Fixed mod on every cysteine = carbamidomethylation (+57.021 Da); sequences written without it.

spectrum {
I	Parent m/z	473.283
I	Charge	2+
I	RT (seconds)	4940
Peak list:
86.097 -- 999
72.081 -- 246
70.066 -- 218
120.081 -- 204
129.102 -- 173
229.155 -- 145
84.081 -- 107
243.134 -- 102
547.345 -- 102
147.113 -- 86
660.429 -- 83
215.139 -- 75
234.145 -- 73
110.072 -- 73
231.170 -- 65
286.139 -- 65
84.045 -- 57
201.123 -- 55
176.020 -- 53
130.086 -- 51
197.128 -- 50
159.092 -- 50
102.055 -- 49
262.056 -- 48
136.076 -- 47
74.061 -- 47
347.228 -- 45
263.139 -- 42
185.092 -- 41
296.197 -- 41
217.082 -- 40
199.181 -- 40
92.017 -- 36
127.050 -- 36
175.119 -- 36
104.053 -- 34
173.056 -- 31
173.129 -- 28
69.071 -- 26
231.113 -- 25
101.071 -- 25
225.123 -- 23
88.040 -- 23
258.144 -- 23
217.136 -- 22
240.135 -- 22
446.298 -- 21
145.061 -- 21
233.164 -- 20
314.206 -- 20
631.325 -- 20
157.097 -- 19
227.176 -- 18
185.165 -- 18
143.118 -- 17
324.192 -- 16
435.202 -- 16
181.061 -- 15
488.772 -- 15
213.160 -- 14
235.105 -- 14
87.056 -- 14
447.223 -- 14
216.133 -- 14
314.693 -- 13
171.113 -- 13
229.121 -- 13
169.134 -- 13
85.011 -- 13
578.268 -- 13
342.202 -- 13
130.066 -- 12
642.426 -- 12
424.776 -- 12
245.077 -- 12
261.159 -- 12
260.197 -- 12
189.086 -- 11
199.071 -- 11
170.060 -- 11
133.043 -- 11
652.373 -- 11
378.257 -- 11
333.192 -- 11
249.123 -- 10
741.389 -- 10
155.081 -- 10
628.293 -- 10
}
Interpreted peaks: 72.081 [imm. V], 74.061 [imm. T], 84.081 [imm. K-NH3], 86.097 [imm. L/I], 88.040 [imm. D], 129.102 [y1-H2O+], 130.086 [y1-NH3+], 145.061 [a2+], 147.113 [y1+], 173.056 [b2+], 173.129 [internal TV-CO], 185.165 [internal VI-CO], 199.181 [internal IL-CO], 201.123 [internal TV], 213.160 [internal VI], 215.139 [y4-NH3++], 216.133 [y2-H2O+], 227.176 [internal IL], 234.145 [y2+], 258.144 [a3+], 286.139 [b3+], 296.197 [internal LTV-H2O], 314.206 [internal LTV], 342.202 [internal DIL], 347.228 [y3+], 378.257 [y7-H2O++], 446.298 [y4+], 547.345 [y5+], 660.429 [y6+]
Ranked matches:
#1 GDILTVISK | 99%
Mods: none
Elemental formula: C42H76N10O14
Monoisotopic mass: 944.5542 Da
Explained intensity: 56%
Backbone bonds with an ion: 7 of 8
Protein: Crk-like protein (NEMVEDRAFT_v1g233027, A7SCW1)
Precursor neutral mass: 944.551 Da
Residues the ladder does not order: G1-D2

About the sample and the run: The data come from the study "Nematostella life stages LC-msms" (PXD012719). Taxon: Nematostella vectensis. The proteins were cleaved with trypsin. Instrument: Q Exactive, HCD.